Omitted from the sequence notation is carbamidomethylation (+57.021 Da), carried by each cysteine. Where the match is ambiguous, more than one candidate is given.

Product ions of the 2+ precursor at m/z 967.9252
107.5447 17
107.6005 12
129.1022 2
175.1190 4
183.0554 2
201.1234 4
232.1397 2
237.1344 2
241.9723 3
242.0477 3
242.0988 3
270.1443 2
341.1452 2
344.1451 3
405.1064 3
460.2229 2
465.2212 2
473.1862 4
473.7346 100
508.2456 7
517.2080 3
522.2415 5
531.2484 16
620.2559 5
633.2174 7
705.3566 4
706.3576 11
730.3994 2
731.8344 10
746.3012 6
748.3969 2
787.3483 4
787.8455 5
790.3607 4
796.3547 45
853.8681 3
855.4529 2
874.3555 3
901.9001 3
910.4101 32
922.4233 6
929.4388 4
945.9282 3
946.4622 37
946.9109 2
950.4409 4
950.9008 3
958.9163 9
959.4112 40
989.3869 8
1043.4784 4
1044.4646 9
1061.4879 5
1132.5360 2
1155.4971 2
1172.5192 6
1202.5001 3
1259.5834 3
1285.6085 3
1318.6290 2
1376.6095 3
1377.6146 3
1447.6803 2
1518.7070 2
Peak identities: y1 +R at 175.1190, y2 +G at 232.1397, y4 +NN at 460.2229, y5 +C at 620.2559, y8 +GRI at 946.4622, y8(2+) at 473.7346, y9 +N(deam) at 1061.4879, y9(2+) at 531.2484, y12(2+) +CLQ at 731.8344, y13(2+) +E at 796.3547, y14(2+) +D at 853.8681, y15(2+) +I at 910.4101, b3 +DID at 344.1451, b4 +E at 473.1862, b5 +C at 633.2174, b6 +L at 746.3012, b7 +Q at 874.3555, b8 +N(deam) at 989.3869, b10 +GR at 1202.5001, y8-NH3 at 929.4388, y8-NH3(2+) at 465.2212, y9-NH3 at 1044.4646, y10-NH3 at 1172.5192, y11-NH3 at 1285.6085, y13-H2O(2+) at 787.3483, y13-NH3(2+) at 787.8455, y15-NH3(2+) at 901.9001, a2 at 201.1234, parent-H2O(2+) at 958.9163, parent-NH3(2+) at 959.4112, int. DEC at 405.1064, int. CLQN(deam) at 517.2080
Call: DIDECLQN(deam)GRICNNGR
Estimated probability: 99%
Chemical formula: C74H123N27O30S2
Error: -0.6 ppm
From protein: Fibrillin-1 (FBN1, P35555)
Protein's organism: Homo sapiens
Neutral mass: 1933.836 Da
Residues whose order the peaks leave open: G9-R10

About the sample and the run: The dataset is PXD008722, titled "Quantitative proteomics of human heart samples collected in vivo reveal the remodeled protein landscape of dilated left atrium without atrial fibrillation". The biological material was derived from Homo sapiens. Experimental condition: material: right atrium biopsy; clinical group: mitral valve regurgitation; fraction: 4. Peptides were generated by digestion with trypsin. Note that the data were acquired on Q Exactive with HCD fragmentation.